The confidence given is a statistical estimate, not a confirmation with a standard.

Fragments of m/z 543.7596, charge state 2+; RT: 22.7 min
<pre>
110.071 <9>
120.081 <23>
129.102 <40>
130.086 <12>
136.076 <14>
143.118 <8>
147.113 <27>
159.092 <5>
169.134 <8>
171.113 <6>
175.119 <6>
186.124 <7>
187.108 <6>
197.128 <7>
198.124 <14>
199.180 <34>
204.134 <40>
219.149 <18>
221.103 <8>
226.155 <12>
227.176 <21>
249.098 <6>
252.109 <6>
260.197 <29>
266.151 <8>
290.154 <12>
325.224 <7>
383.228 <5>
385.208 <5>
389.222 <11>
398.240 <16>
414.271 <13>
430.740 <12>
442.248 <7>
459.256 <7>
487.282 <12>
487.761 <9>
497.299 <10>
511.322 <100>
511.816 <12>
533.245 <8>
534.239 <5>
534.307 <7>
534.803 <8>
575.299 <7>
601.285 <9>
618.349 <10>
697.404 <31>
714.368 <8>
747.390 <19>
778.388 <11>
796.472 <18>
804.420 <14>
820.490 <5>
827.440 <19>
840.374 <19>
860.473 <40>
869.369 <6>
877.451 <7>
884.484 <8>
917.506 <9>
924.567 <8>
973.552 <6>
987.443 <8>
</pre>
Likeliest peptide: VFNDETFSK
Estimated probability: 0.90
Theoretical neutral mass: 1085.5029 Da; Share of listed intensity explained: 16%; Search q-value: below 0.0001; Protein match: D-3-phosphoglycerate dehydrogenase 2, chloroplastic (PGDH2, O04130); Location: 292-300; Organism: Arabidopsis thaliana; Observed mass: 1085.505 Da; Residues the ladder does not order: N3-S8
Fragment annotation: [(147.113, "y1"), (840.374, "y7"), (987.443, "y8"), (129.102, "y1-H2O"), (130.086, "y1-NH3"), (219.149, "a2"), (120.081, "immonium F")]
Probable second peptide in the scan: LLIEKDDLK [z=2] - b2 227.176, y2 260.197, y5 618.349, y6 747.390, y7 860.473, y8 973.552

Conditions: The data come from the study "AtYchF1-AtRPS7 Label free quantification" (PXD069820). Organism: Arabidopsis thaliana. Sample details: material: whole seedlings; time: 11 days old. The peptides result from digestion with trypsin. Fragmentation was carried out by HCD, with Orbitrap Fusion Lumos as the instrument.